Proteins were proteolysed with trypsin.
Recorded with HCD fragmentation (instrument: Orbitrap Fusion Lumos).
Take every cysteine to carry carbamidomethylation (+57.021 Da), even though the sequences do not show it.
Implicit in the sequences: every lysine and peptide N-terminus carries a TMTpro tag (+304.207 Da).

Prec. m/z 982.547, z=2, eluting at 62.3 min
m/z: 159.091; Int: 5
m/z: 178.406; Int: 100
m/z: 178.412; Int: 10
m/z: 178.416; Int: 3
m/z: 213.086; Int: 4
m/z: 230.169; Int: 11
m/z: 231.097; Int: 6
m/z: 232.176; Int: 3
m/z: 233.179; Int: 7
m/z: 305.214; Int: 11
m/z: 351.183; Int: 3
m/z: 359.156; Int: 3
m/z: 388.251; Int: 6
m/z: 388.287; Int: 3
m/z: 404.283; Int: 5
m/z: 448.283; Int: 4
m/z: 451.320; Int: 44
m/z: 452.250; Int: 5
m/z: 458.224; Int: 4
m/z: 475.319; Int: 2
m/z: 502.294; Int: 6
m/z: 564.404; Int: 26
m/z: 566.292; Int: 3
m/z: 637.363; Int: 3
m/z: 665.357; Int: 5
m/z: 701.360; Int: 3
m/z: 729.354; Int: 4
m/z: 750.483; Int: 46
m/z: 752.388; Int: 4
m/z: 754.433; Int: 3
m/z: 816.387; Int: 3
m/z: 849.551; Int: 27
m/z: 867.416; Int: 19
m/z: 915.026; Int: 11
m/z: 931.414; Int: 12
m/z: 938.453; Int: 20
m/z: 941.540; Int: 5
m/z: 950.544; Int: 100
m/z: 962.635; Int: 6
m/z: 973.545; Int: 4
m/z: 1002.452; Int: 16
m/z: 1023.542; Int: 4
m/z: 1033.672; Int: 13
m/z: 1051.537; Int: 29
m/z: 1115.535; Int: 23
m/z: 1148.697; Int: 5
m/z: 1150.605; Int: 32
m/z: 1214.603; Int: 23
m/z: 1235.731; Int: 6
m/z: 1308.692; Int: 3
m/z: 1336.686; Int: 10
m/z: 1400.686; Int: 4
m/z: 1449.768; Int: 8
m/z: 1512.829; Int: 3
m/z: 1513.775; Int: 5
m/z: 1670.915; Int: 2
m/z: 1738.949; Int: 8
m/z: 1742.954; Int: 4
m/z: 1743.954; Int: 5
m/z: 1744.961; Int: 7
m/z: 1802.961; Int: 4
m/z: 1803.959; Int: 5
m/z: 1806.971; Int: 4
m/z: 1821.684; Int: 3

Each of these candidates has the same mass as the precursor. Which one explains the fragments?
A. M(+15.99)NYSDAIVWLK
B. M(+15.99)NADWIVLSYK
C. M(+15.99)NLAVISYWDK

Candidate A, M(+15.99)NYSDAIVWLK.

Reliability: very high
Matched peaks: 451.32 [y1]; 564.40 [y2]; 750.48 [y3]; 849.55 [y4]; 962.64 [y5]; 1033.67 [y6]; 1148.70 [y7]; 1235.73 [y8]; 1512.83 [y10]; 452.25 [b1]; 566.29 [b2]; 729.35 [b3]; 816.39 [b4]; 931.41 [b5]; 1002.45 [b6]; 1115.54 [b7]; 1214.60 [b8]; 1400.69 [b9]; 1513.78 [b10]; 502.29 [b2-CH4SO]; 665.36 [b3-CH4SO]; 752.39 [b4-CH4SO]; 867.42 [b5-CH4SO]; 938.45 [b6-CH4SO]; 1051.54 [b7-CH4SO]; 1150.61 [b8-CH4SO]; 1336.69 [b9-CH4SO]; 1449.77 [b10-CH4SO]; 701.36 [a3]; 950.54 [precursor-CH4SO²⁺]; 973.55 [precursor-H2O²⁺]; 159.09 [imm(W)]; 305.21 [tag ion]